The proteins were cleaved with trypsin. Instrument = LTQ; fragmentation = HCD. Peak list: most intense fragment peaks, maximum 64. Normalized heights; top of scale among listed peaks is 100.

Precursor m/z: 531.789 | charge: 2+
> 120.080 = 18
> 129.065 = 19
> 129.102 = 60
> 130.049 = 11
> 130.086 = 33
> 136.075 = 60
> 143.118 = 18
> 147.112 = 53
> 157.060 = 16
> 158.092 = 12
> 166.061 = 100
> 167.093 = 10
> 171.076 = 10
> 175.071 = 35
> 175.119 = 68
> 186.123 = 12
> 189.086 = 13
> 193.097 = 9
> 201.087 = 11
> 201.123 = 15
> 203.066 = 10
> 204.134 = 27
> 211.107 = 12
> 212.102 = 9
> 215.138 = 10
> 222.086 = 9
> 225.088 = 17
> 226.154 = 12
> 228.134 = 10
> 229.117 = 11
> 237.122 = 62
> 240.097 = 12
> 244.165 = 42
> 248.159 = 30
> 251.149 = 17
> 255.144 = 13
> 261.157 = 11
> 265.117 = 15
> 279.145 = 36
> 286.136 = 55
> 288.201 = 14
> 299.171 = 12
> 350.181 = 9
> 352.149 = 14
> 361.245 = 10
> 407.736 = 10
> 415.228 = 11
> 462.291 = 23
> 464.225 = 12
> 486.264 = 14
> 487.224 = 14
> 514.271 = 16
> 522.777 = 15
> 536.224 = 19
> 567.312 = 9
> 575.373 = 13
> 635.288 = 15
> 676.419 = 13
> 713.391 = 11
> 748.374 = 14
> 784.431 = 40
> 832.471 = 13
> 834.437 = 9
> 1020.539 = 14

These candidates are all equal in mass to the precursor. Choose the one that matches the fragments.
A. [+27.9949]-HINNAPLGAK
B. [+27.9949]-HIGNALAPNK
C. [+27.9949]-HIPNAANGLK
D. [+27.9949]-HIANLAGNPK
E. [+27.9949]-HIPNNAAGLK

D = [+27.9949]-HIANLAGNPK.

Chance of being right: 90%
Identified fragments: y(1)-H2O 129.102, y(1)-NH3 130.086, y(1) 147.112, b(1) 166.061, y(2)-H2O 226.154, y(2) 244.165, a(2) 251.149, b(2) 279.145, internal IAN 299.171, b(3) 350.181, y(4) 415.228, b(4) 464.225, y(5) 486.264, precursor-H2O^2+ 522.777, y(7) 713.391, y(8) 784.431